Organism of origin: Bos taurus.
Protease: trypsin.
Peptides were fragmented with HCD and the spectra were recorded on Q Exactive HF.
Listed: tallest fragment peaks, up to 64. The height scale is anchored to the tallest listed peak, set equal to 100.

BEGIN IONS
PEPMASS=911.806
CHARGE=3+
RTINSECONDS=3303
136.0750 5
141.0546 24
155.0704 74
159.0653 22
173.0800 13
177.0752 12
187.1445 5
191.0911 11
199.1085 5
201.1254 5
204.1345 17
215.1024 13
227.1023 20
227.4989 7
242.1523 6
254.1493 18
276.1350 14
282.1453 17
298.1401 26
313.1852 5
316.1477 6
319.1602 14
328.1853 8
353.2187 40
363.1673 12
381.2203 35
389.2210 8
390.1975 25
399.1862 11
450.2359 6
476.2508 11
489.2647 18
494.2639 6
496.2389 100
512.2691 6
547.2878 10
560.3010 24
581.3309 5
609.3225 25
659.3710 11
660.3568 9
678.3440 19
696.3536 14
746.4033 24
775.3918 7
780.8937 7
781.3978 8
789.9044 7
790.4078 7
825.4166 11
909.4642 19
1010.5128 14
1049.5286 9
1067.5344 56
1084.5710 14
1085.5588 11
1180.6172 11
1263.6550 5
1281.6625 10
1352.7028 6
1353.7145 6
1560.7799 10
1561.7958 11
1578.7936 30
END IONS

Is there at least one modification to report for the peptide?
Yes; cyclisation to pyroglutamate on the N-terminus.

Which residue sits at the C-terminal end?
Lysine, K.

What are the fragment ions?
| m/z | ion |
|---|---|
| 204.1345 | y2 +GK |
| 319.1602 | y3 +D |
| 390.1975 | y4 +A |
| 489.2647 | y5 +V |
| 560.3010 | y6 +A |
| 659.3710 | y7 +V |
| 746.4033 | y8 +S |
| 909.4642 | y9 +Y |
| 1010.5128 | y10 +T |
| 1067.5344 | y11 +G |
| 1180.6172 | y12 +L |
| 1281.6625 | y13 +T |
| 1352.7028 | y14 +A |
| 1578.7936 | y16 +PE |
| 789.9044 | y16^2+ |
| 825.4166 | y17^2+ +A |
| 282.1453 | b3 +(pyro)-QGI |
| 496.2389 | b5 +VD |
| 609.3225 | b6 +L |
| 696.3536 | b7 +S |
| 1084.5710 | b10 +FQL |
| 1049.5286 | y11-18 |
| 1263.6550 | y13-18 |
| 1560.7799 | y16-18 |
| 780.8937 | y16-18^2+ |
| 678.3440 | b7-18 |
| 254.1493 | a3 |
| 581.3309 | a6 |
| 199.1085 | PE-28 internal |
| 215.1024 | VD internal |
| 227.1023 | PE internal |
| 276.1350 | FQ internal |
| 298.1401 | APE internal |
| 313.1852 | QLA internal |
| 316.1477 | DLS internal |
| 328.1853 | IVD internal |
| 363.1673 | SFQ internal |
| 399.1862 | PEAT internal |
| 476.2508 | LSFQ internal |
| 512.2691 | PEATL internal |
| 136.0750 | imm. Y |
| 781.3978 | y16-18^2+ M+1 |
| 790.4078 | y16^2+ M+1 |
| 1353.7145 | y14 M+1 |
| 1561.7958 | y16-18 M+1 |

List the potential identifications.
(pyro)-QGIVDLSFQLAPEATLGTYSVAVADGK
Estimated probability: 99%
Lower-ranked matches: n/a

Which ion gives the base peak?
Identity of m/z 496.2389: b5 - the first 5 residues (QGIVD), charge 1+.

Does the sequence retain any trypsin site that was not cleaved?
There are none.

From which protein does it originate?
Alpha-2-macroglobulin like 1 (A2ML1, F1MB32), residues 180 to 206.

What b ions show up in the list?
b3, b5, b6, b7 and b10.